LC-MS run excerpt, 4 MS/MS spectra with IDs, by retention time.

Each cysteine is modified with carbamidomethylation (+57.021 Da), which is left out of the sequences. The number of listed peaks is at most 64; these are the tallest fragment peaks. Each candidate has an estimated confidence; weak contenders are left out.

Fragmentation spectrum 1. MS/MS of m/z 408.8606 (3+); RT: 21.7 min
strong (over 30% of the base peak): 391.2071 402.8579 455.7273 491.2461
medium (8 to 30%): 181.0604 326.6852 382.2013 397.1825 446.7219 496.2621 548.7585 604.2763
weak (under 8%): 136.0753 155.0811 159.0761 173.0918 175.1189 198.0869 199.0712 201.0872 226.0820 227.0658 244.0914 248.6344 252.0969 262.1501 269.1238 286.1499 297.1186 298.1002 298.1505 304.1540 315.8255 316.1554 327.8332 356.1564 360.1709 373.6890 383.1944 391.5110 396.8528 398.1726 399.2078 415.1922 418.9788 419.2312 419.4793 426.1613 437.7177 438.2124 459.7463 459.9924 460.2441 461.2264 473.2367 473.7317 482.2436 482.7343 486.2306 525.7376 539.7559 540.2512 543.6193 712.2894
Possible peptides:
1. QDAEERPHSR	99%
Theoretical neutral mass: 1223.5643 Da
Precursor mass error: -3.5 ppm
Cleavages seen: 9 of 9
Protein's organism: Homo sapiens
Order taken from the database: none
Peak assignments:
int AE-CO	173.0918
y_1	175.1189
int AE	201.0872
b_2-H2O	226.0820
b_2-NH3	227.0658
b_2	244.0914
y_4(2+)	248.6344
y_2	262.1501
int ER	286.1499
b_3-H2O	297.1186
b_3-NH3	298.1002
y_7(3+)	304.1540
y_5(2+)	326.6852
y_8(3+)	327.8332
b_6-H2O(2+)	356.1564
y_6-H2O(2+)	382.2013
y_6(2+)	391.2071
int EER-H2O	397.1825
y_3	399.2078
p-H2O(3+)	402.8579
int EER	415.1922
b_4-H2O	426.1613
y_7-H2O(2+)	446.7219
y_7(2+)	455.7273
y_8-H2O(2+)	482.2436
y_8-NH3(2+)	482.7343
int AEER	486.2306
y_8(2+)	491.2461
y_4	496.2621
b_9(2+)	525.7376
y_9-H2O(2+)	539.7559
y_9-NH3(2+)	540.2512
y_9(2+)	548.7585
b_6-NH3	712.2894

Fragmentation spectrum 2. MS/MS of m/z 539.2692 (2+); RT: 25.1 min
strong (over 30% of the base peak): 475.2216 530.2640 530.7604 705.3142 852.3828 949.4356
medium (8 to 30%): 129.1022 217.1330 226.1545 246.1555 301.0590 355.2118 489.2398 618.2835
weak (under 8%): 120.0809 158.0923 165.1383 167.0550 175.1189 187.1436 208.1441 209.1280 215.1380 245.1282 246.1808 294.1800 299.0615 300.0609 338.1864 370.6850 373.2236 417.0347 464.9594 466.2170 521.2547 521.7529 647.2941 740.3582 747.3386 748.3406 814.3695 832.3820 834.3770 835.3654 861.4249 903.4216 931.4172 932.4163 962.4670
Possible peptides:
1. KPFSENEAR	99%
Theoretical neutral mass: 1076.5251 Da
Precursor mass error: -1.1 ppm
Cleavages seen: 7 of 8
Protein's organism: Homo sapiens
Order taken from the database: N6-E7
Peak assignments:
imm. F	120.0809
y_1-NH3	158.0923
y_1	175.1189
b_2-H2O	208.1441
b_2-NH3	209.1280
int PF-CO	217.1330
b_2	226.1545
int PF	245.1282
y_2	246.1555
b_3-H2O	355.2118
b_3	373.2236
y_8-H2O(2+)	466.2170
y_8(2+)	475.2216
y_4	489.2398
p-H2O(2+)	530.2640
p-NH3(2+)	530.7604
y_5	618.2835
y_6	705.3142
b_7-H2O	814.3695
b_7	832.3820
y_7-H2O	834.3770
y_7	852.3828
b_8	903.4216
y_8-H2O	931.4172
y_8-NH3	932.4163
y_8	949.4356

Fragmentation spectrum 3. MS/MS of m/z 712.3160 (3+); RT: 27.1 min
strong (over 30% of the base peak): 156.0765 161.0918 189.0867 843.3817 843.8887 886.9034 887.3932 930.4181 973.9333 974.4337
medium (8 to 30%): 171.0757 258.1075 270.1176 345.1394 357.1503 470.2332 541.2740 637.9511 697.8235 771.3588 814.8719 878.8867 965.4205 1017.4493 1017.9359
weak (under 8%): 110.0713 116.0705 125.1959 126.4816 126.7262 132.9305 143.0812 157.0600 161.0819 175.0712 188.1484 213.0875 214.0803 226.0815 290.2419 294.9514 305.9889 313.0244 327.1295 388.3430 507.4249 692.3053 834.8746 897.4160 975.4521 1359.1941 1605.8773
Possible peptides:
1. TSSSSGSFERPDNNQALSNH	99%
Theoretical neutral mass: 2133.9312 Da
Precursor mass error: -2.3 ppm
Cleavages seen: 14 of 19
Protein's organism: Homo sapiens
Order taken from the database: E9-D12, N13-Q15
Peak assignments:
imm. H	110.0713
y_1	156.0765
int SS-H2O	157.0600
a_2	161.0918
b_2-H2O	171.0757
int SS	175.0712
b_2	189.0867
int PD	213.0875
b_3-H2O	258.1075
y_2	270.1176
int PDN	327.1295
b_4-H2O	345.1394
y_3	357.1503
y_4	470.2332
y_5	541.2740
y_12(2+)	697.8235
y_13(2+)	771.3588
y_14(2+)	814.8719
y_15-NH3(2+)	834.8746
y_15(2+)	843.3817
y_15(2+) M+1	843.8887
y_16(2+)	886.9034
y_8	897.4160
y_17(2+)	930.4181
y_18-NH3(2+)	965.4205
y_18(2+)	973.9333
y_18(2+) M+1	974.4337
y_19(2+)	1017.4493

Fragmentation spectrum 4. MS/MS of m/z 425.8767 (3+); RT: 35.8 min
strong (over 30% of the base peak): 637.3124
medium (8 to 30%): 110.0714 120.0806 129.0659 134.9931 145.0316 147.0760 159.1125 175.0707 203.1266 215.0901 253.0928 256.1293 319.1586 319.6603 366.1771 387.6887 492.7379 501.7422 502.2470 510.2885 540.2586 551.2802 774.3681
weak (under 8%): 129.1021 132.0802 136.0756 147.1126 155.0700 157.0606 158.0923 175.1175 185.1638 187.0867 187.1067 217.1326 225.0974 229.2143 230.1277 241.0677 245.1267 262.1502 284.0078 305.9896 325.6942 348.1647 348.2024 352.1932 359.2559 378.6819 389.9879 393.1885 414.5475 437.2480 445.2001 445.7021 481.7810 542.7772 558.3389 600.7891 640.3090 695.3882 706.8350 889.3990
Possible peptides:
1. SSVLDHPFMSR	99%
Theoretical neutral mass: 1274.6078 Da
Precursor mass error: +0.4 ppm
Cleavages seen: 9 of 10
Protein's organism: Homo sapiens
Order taken from the database: none
Peak assignments:
imm. H	110.0714
imm. F	120.0806
a_2	147.0760
b_2-H2O	157.0606
y_1-NH3	158.0923
int SV-CO	159.1125
b_2	175.0707
y_1	175.1175
int SV	187.1067
int DH-CO	225.0974
y_2-NH3	245.1267
int DH	253.0928
b_3-H2O	256.1293
y_2	262.1502
y_5(2+)	319.1586
int LDH	366.1771
y_6-H2O(2+)	378.6819
y_6(2+)	387.6887
y_3	393.1885
y_7(2+)	445.2001
y_7(2+) M+1	445.7021
y_8-H2O(2+)	492.7379
y_8(2+)	501.7422
b_5	502.2470
y_4	540.2586
y_9(2+)	551.2802
y_5	637.3124
y_6	774.3681
y_7	889.3990

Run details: This sample is of Homo sapiens origin. The experiment used HCD for fragmentation.